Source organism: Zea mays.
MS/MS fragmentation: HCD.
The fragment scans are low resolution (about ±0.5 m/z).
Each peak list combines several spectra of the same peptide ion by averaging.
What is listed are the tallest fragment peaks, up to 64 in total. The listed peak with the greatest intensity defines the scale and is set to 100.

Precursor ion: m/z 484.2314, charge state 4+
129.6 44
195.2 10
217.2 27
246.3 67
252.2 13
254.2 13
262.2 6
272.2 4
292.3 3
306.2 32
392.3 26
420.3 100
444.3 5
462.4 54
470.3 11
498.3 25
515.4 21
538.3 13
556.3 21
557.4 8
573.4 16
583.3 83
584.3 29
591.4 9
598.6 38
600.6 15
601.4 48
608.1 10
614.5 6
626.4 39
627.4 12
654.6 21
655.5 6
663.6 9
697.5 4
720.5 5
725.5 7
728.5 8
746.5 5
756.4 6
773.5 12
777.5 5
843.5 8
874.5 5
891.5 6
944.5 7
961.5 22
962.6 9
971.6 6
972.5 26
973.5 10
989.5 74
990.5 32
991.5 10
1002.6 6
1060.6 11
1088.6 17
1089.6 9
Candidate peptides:
* EGHNYVPRDEQFSEVK | probable, 90%
Modifications: none | Theoretical neutral mass: 1932.8966 Da | Matched intensity: 39% | Backbone bonds with an ion: 5 of 15 | Residues the ladder does not order: E1-G2, H3-Y5, V6-Q11, S13-E14, V15-K16
Ions assigned:
ion	m/z
y2 +VK	246.3
y4 +SE	462.4
y14^2	874.5
b5	601.4
b11^2	663.6
y4-H2O	444.3
y5-H2O	591.4
y6-NH3	720.5
b3-H2O	306.2
b4-H2O	420.3
b11-H2O^2	654.6
a5	573.4
b5-H2O or y14^3	583.3